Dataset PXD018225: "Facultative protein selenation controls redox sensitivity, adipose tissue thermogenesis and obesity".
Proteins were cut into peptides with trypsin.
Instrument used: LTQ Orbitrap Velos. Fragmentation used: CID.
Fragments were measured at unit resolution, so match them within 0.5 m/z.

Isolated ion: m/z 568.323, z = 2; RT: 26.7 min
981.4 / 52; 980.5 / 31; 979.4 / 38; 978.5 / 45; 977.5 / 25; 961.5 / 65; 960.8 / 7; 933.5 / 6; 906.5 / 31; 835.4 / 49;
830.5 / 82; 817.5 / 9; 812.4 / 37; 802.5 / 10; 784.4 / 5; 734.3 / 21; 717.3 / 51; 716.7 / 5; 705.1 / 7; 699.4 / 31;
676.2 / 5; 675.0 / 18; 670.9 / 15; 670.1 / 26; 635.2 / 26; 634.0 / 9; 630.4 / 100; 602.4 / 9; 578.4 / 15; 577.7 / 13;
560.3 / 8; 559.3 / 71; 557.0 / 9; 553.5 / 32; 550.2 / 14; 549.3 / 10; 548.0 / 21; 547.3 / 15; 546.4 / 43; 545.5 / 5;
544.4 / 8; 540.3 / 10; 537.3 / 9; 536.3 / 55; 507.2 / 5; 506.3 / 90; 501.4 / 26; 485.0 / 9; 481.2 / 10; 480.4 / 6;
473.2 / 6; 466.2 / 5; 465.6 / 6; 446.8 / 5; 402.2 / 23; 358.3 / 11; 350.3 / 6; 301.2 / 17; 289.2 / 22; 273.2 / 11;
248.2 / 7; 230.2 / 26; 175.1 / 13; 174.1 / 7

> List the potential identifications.
  (tmt)-ATVESIMR (99%)

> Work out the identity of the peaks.
175.1 y1 | 506.3 y4 | 635.2 y5 | 734.3 y6 | 835.4 y7 | 301.2 b1 | 402.2 b2 | 501.4 b3 | 630.4 b4 | 717.3 b5 | 830.5 b6 | 961.5 b7 | 289.2 y2-17 | 812.4 b6-18 | 273.2 a1 | 473.2 a3 | 602.4 a4 | 933.5 a7 | 559.3 precursor-18^2+ | 507.2 y4 isotope

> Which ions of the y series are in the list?
y1, y4, y5, y6 and y7.

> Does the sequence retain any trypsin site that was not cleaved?
Count: 0.

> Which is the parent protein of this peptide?
Phosphatidate phosphatase LPIN1 (Lpin1, Q91ZP3), residues 570 to 577.